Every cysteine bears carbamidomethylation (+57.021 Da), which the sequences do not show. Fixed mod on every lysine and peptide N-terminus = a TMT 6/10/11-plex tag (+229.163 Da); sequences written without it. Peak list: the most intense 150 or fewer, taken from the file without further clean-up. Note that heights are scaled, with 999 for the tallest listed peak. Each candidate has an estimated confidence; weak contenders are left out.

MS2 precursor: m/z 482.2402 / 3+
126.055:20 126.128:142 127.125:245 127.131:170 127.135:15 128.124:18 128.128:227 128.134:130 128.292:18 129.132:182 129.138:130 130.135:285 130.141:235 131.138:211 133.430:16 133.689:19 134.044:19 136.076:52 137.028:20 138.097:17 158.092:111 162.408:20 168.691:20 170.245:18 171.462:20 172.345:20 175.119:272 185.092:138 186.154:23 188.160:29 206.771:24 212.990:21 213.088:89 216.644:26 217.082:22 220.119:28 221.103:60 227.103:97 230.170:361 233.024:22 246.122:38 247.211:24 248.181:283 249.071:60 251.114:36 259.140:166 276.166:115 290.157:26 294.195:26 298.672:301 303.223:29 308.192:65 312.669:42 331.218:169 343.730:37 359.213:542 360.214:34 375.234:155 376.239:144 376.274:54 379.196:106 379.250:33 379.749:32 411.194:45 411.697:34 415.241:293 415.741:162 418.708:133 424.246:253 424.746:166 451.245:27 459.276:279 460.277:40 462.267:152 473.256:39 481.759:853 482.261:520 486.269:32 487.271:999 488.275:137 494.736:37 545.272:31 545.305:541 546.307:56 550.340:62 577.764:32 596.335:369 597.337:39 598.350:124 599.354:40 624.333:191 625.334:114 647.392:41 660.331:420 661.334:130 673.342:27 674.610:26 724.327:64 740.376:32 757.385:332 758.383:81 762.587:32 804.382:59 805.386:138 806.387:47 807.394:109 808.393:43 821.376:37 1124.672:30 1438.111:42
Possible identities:
1. EQHPDM(+15.99)SVTR [very high, 99%]
Chemical formula: C56[13C]4H98N17[15N]O21S | Calculated mass: 1443.6979 Da | Precursor error: +0.6 ppm | Backbone bonds with an ion: 9 of 9 | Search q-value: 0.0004 | Precursor neutral mass: 1443.699 Da | Order not fixed by the main ion series: none
Marked peaks: 487.27: b2+, 359.21: b1+, 545.31: y5-CH4SO+, 660.33: y6-CH4SO+, 596.34: a3+, 230.17: cleaved tag, 757.39: y7-CH4SO+, 130.14: reporter ion, 459.28: a2+, 175.12: y1+, 127.13: reporter ion, 130.14: reporter ion, 128.13: reporter ion, 131.14: reporter ion, 624.33: b3+, 129.13: reporter ion, 127.13: reporter ion, 331.22: a1+, 259.14: y2-NH3+, 375.23: y3+, 462.27: y4+, 126.13: reporter ion, 185.09: internal PD-CO, 488.28: b2+ M+1, 418.71: b5++, 129.14: reporter ion, 128.13: reporter ion, 661.33: y6-CH4SO+ M+1, 276.17: y2+, 625.33: b3+ M+1, 158.09: y1-NH3+, 379.20: y7-CH4SO++, 213.09: internal PD, 758.38: y7-CH4SO+ M+1, 724.33: y6+, 546.31: y5-CH4SO+ M+1, 411.19: y7++, 312.67: b3++, 460.28: a2+ M+1, 597.34: a3+ M+1, 821.38: y7+, 360.21: b1+ M+1, 411.70: y7++ M+1, 128.12: reporter ion, 127.14: reporter ion

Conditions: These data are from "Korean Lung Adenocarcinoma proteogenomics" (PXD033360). Derived from Homo sapiens. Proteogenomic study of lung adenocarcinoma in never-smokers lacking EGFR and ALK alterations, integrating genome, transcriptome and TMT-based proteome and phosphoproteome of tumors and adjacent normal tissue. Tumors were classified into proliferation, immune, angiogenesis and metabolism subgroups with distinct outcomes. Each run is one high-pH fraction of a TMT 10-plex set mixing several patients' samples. Sample conditions: material: lung tissue; clinical group: never-smoker lung adenocarcinoma without EGFR or ALK alteration; extract: tryptic peptides, high-pH reversed-phase fraction, global proteome; fraction: 8. For digestion, trypsin was used. Mass spectrometer Q Exactive, fragmentation HCD.